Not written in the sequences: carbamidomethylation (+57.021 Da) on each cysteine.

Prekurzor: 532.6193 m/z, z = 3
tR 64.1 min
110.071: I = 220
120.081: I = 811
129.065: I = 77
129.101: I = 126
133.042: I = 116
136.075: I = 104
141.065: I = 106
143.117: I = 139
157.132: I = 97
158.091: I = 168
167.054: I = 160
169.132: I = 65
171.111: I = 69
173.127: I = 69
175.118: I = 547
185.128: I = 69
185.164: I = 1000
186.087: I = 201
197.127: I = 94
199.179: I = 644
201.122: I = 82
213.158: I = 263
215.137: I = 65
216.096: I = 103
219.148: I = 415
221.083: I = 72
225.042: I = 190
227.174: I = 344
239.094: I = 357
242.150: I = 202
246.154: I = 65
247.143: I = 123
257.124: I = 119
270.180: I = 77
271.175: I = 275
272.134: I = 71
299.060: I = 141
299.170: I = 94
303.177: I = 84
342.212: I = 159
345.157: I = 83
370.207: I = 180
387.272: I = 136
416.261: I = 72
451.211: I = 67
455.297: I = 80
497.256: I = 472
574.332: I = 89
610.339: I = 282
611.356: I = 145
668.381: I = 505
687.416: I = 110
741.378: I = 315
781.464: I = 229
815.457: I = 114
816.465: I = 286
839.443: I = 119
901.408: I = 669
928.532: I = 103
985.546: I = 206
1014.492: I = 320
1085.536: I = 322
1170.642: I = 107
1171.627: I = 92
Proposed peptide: IVGAGLAICMIGGHAR [99%]
Modifications: only the fixed ones
Chemical formula: C68H118N22O18S2
Calculated mass: 1594.8436 Da
Error: -4.7 ppm
Matched intensity: 41%
Source protein: Putative Imidazolonepropionase (NITMOv2_1037, A0A0K2G946)
Organism: Nitrospira moscoviensis
Observed mass: 1594.836 Da
Residues whose order the peaks leave open: I1-V2, A4-L6, G12-H14
Matched peaks: [(110.071, "imm(H)"), (133.042, "imm(C(cam))"), (158.091, "y1-NH3"), (175.118, "y1"), (185.164, "a2"), (186.087, "int(GAG)"), (213.158, "b2"), (242.150, "int(AGL)"), (246.154, "y2"), (270.180, "b3"), (299.170, "int(GAGL)"), (345.157, "int(AIC)"), (451.211, "y8 2+"), (497.256, "y5"), (610.339, "y6"), (741.378, "y7"), (901.408, "y8"), (1014.492, "y9"), (1085.536, "y10")]

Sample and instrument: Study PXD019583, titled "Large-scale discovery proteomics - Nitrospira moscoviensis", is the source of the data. The biological source of the sample is Nitrospira moscoviensis. Recorded for this sample: run type: fraction series; strain: M-1; genome: NZ_CP011801.1; material: cells; medium: NOB mineral salts medium with nitrite; setting: membrane bioreactor, steady state; extract: soluble protein fraction, high pH reversed-phase fractionated; fraction: high pH fraction 8. Protease: trypsin. The instrument used was Q Exactive.